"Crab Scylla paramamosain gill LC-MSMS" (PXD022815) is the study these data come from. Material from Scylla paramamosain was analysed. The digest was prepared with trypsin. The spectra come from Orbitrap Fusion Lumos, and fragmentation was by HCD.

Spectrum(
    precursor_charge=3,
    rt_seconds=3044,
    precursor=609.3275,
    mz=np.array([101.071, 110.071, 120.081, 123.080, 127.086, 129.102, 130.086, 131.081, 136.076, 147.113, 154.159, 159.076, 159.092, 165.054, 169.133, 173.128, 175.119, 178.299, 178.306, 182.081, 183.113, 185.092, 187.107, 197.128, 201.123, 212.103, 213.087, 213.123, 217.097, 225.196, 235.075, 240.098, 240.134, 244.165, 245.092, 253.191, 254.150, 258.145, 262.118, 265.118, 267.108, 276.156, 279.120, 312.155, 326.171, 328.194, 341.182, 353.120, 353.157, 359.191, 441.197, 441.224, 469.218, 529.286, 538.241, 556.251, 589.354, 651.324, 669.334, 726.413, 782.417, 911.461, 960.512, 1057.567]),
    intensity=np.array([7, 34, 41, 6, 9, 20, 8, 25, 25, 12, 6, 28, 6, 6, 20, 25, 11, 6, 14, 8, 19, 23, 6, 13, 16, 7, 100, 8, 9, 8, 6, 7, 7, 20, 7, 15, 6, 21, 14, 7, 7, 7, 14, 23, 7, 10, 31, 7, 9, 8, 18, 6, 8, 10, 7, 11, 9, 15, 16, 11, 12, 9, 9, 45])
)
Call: SAVTVPDVPSFHSLIEK
Confidence in the match: very strong, 99%
Calculated monoisotopic mass: 1824.9622 Da
Mass error: -0.8 ppm
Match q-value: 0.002
Cleavage: one end was not made by the enzyme
Order not fixed by the main ion series: S1-A2, V5-V8, S10-F11, S13-I15
Fragment annotation: 110.071: immonium H, 120.081: immonium F, 129.102: y1-H2O, 130.086: y1-NH3, 131.081: a2, 147.113: y1, 159.076: b2, 240.134: b3-H2O, 258.145: b3, 276.156: y2, 312.155: int. VPD, 341.182: b4-H2O, 359.191: b4, 469.218: int. PSFH, 529.286: y9^2, 556.251: int. PSFHS, 589.354: y5, 669.334: int. PSFHSL, 726.413: y6, 960.512: y8, 1057.567: y9